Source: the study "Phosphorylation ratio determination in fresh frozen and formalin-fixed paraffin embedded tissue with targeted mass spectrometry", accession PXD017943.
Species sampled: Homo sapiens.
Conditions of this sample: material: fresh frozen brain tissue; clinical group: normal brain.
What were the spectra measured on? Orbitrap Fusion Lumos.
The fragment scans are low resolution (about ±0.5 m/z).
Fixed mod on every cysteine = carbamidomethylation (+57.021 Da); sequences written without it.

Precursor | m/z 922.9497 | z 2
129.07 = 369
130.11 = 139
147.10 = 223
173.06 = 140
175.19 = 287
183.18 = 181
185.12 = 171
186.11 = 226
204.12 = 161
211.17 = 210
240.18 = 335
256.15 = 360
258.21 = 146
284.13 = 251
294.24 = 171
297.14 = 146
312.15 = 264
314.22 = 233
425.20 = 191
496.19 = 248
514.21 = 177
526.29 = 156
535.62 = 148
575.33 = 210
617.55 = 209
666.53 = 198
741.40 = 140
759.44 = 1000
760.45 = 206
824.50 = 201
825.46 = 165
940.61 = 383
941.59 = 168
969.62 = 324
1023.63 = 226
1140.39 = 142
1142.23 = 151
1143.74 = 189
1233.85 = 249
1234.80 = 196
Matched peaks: none made
Best hit: no peptide assigned
Measured neutral mass: 1843.885 Da